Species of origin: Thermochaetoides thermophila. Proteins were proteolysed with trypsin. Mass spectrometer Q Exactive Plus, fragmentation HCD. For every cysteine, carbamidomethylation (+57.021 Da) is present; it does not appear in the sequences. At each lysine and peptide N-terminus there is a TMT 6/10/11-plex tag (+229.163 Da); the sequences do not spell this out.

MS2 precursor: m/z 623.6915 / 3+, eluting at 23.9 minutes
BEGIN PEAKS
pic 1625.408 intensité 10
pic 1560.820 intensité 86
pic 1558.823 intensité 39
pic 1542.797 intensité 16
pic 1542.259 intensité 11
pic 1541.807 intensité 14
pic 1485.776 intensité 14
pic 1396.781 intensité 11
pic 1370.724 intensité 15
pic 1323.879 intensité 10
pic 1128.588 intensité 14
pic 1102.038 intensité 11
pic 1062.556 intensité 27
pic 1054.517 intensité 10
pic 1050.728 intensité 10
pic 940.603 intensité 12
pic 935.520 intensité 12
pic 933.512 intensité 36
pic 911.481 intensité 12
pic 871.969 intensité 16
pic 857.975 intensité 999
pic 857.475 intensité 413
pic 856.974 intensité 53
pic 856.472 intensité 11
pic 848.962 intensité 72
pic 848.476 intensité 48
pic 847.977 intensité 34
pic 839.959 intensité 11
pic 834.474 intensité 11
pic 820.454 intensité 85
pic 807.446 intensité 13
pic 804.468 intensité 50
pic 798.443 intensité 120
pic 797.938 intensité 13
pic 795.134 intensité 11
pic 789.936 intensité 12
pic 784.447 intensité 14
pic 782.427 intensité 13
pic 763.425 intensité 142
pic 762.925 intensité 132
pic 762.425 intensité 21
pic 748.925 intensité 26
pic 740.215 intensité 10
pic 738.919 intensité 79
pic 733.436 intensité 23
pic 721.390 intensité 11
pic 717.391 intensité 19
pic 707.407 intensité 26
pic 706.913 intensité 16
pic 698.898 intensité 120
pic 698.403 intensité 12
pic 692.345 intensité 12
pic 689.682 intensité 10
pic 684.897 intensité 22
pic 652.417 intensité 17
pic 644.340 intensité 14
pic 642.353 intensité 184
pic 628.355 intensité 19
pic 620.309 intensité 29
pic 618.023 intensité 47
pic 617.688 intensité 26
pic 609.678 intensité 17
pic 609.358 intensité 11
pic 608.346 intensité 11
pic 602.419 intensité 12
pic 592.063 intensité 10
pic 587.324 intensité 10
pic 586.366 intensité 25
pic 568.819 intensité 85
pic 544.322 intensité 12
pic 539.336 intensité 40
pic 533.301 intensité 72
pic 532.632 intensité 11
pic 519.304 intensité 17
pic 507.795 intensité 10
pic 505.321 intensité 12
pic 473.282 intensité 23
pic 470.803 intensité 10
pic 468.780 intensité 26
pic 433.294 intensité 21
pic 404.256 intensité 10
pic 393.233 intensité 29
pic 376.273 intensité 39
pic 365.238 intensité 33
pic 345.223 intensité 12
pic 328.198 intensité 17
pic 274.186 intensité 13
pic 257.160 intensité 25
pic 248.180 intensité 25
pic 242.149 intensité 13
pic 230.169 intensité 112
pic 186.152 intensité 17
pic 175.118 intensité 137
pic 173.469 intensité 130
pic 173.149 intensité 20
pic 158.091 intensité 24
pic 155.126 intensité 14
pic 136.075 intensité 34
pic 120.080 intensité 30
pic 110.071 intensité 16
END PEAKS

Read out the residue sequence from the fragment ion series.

Precursor at m/z 623.6915 and 3+, hence neutral mass 1868.053 Da.

The y ions, taken from the C-terminus, build up from water plus a proton (19.018):
y1 175.118: +156.100 = R
y2 274.186: +99.068 = V
y3 345.223: +71.037 = A
y4 473.282: +128.059 = Q
y5 586.366: +113.084 = L/I
y6 733.436: +147.070 = F
y7 804.468: +71.032 = A
y8 933.512: +129.044 = E
y9 1062.556: +129.044 = E
What remains between the final y ion and the whole peptide (MH+)? 806.50 = a gap that this step does not resolve

The b series goes from the N-terminus, and its starting value is a proton (1.007):
b1 393.233: +392.226 = Y with the terminal +229.16
b(n) 1396.781: +1003.548 = a gap that this step does not resolve

The complement of y 1062.556 lies 414.28 from b 393.233: a mass that would fit G + K(+229.16)

These steps get as far as Y(414.28 Da)EEAFLQAVR, leaving the gaps open. Mass does not tell L from I, so L stands for either.

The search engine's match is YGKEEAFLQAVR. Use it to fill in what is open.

414.28: GK(+229.16), 414.279 by calculation
Calculated mass 1868.056 Da; observed 1868.053 Da.

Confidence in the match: 0.99
Fragment annotation: y1 = 175.118, y2 = 274.186, y3 = 345.223, y4 = 473.282, y5 = 586.366, y6 = 733.436, y7 = 804.468, y8 = 933.512, y9 = 1062.556, y11^2 = 738.919, b1 = 393.233, b3^2 = 404.256, b4^2 = 468.780, b5^2 = 533.301, b6^2 = 568.819, b7^2 = 642.353, b8 = 1396.781, b8^2 = 698.898, b9^2 = 762.925, b10^2 = 798.443, b11^2 = 847.977, y1-NH3 = 158.091, y2-NH3 = 257.160, y3-NH3 = 328.198, b10-NH3^2 = 789.936, a1 = 365.238, prec-H2O^3 = 617.688, F immonium = 120.080, Y immonium = 136.075, cleaved tag = 230.169, prec-H2O^3 M+1 = 618.023, b9^2 M+1 = 763.425, b11^2 M+1 = 848.476